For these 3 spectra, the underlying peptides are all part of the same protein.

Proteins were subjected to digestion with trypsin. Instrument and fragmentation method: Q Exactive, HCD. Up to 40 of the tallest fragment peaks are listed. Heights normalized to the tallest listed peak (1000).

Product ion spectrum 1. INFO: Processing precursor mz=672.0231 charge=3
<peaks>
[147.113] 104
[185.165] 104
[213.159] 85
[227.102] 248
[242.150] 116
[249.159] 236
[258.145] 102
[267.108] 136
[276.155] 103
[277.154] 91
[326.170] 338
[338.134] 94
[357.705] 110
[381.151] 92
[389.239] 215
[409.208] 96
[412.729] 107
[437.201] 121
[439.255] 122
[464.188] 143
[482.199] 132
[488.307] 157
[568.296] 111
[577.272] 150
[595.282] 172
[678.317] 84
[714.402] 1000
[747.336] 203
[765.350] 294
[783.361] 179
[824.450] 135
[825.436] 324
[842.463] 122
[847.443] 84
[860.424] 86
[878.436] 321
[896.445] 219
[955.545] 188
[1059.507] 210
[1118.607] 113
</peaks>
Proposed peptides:
#1 EHNTITSIYIQPEVLEK 0.99
Ion assignments: [(147.11, "y1"), (276.16, "y2"), (389.24, "y3"), (488.31, "y4"), (714.40, "y6"), (357.71, "y6^2"), (842.46, "y7"), (955.55, "y8"), (1118.61, "y9"), (267.11, "b2"), (381.15, "b3"), (482.20, "b4"), (595.28, "b5"), (783.36, "b7"), (896.45, "b8"), (1059.51, "b9"), (258.15, "y2-H2O"), (824.45, "y7-H2O"), (825.44, "y7-NH3"), (412.73, "y7-H2O^2"), (464.19, "b4-H2O"), (577.27, "b5-H2O"), (678.32, "b6-H2O"), (765.35, "b7-H2O"), (878.44, "b8-H2O"), (185.17, "internal VL-CO"), (213.16, "internal VL"), (227.10, "internal PE"), (242.15, "internal IQ"), (249.16, "internal IY-CO"), (277.15, "internal IY"), (326.17, "internal PEV"), (439.26, "internal PEVL"), (568.30, "internal PEVLE")]

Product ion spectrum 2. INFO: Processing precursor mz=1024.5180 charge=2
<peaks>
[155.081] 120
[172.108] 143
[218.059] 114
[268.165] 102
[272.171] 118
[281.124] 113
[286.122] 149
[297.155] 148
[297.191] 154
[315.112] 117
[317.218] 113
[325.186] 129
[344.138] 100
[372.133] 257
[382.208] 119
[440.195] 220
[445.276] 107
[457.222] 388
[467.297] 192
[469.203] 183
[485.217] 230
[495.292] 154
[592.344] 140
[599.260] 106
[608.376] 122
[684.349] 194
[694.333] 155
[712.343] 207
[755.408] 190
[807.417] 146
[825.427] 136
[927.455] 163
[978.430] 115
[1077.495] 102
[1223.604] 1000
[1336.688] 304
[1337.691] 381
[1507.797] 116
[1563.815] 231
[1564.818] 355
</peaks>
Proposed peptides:
#1 C(cam)GPGLGGILPAQGDYFQAVK 0.99
Ion assignments: [(317.22, "y3"), (445.28, "y4"), (592.34, "y5"), (755.41, "y6"), (927.46, "y8"), (1223.60, "y11"), (1336.69, "y12"), (1563.82, "y15"), (218.06, "b2"), (315.11, "b3"), (372.13, "b4"), (485.22, "b5"), (599.26, "b7"), (712.34, "b8"), (825.43, "b9"), (694.33, "b8-H2O"), (807.42, "b9-H2O"), (344.14, "a4"), (457.22, "a5"), (684.35, "a8"), (155.08, "internal GP"), (268.17, "internal PGL"), (297.16, "internal PAQ"), (325.19, "internal GPGL"), (382.21, "internal PGLGG"), (469.20, "internal PAQGD"), (495.29, "internal PGLGGI"), (1337.69, "y12 iso1"), (1564.82, "y15 iso1")]

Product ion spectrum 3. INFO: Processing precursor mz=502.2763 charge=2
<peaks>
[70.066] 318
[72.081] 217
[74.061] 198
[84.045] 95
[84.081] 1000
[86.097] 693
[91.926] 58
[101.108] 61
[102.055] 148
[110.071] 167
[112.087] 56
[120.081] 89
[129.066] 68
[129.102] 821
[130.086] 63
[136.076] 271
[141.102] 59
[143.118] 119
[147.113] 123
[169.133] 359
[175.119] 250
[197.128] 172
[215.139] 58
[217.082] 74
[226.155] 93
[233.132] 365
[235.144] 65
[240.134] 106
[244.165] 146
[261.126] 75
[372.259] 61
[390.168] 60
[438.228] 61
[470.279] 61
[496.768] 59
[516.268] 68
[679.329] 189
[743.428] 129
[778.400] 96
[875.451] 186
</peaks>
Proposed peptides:
#1 KPVYFHGR 0.99
Ion assignments: [(175.12, "y1"), (516.27, "y4"), (679.33, "y5"), (778.40, "y6"), (875.45, "y7"), (438.23, "y7^2"), (226.16, "b2"), (470.28, "b4-H2O"), (101.11, "a1"), (70.07, "immonium P"), (72.08, "immonium V"), (84.08, "immonium K-NH3"), (110.07, "immonium H"), (112.09, "immonium R-NH3"), (120.08, "immonium F"), (136.08, "immonium Y")]

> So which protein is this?
Pyruvate flavodoxin/ferredoxin oxidoreductase domain protein (Cthe_0866, A3DDS1, Acetivibrio thermocellus).

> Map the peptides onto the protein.
CGPGLGGILPAQGDYFQAVK (102-121), EHNTITSIYIQPEVLEK (199-215), KPVYFHGR (318-325).

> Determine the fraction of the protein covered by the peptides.
45 of 346 residues; coverage 13%.